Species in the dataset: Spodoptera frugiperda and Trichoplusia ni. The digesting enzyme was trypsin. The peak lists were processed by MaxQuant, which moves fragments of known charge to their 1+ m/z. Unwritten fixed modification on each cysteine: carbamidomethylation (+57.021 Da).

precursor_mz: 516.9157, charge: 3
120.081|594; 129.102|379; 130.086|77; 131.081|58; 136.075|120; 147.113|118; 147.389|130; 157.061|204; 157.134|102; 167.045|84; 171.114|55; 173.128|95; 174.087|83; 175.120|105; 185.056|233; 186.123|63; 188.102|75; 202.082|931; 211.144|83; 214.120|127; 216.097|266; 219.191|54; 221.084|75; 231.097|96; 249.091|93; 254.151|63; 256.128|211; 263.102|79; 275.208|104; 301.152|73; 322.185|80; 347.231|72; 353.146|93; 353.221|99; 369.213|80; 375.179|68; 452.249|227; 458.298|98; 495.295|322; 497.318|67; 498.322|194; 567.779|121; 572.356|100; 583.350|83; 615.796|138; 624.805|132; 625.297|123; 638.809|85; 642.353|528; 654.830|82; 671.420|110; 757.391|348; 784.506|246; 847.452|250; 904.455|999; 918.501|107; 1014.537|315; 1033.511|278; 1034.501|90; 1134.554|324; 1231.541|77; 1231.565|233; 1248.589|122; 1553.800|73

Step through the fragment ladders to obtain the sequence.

The precursor is at m/z 516.9157, its charge is 3+, and its neutral mass is 1547.725 Da.

Starting from water plus a proton (19.018), the y series reads from the C-terminus:
y1 147.113: +128.095 = K
y2 275.208: +128.095 = K
y4 495.295: +220.087 = a gap that may be G + Y (this step gives no order)
y5 642.353: +147.058 = F
y6 757.391: +115.038 = D
y7 904.455: +147.064 = F
y8 1033.511: +129.056 = E
y9 1134.554: +101.043 = T
y10 1248.589: +114.035 = N
Step from the last y ion to MH+: 300.14 = an unresolved gap

b ions: N-terminus first, starting mass one proton (1.007):
b2 202.082: +201.075 = a gap that may be N + S (this step gives no order)
b3 301.152: +99.070 = V

From these steps alone: {201.075}VNTEFDF{220.087}KK.

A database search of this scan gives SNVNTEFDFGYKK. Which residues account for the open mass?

201.075: SN, 201.075 by calculation
220.087: GY, 220.085 by calculation
Whole peptide: calculated 1547.726 Da, measured 1547.725.

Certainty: firm
Identified fragments:
ion	m/z
y1	147.113
y2	275.208
y4	495.295
y5	642.353
y6	757.391
y7	904.455
y8	1033.511
y9	1134.554
y9^2	567.779
y10	1248.589
y10^2	624.805
b2	202.082
b3	301.152
y1-H2O	129.102
y1-NH3	130.086
y10-NH3	1231.565
y10-H2O^2	615.796
b2-NH3	185.056
a2	174.087
NV-CO internal	186.123
NT-CO internal	188.102
NV internal	214.120
NT internal	216.097
TE internal	231.097
FD internal	263.102
F immonium	120.081
Y immonium	136.075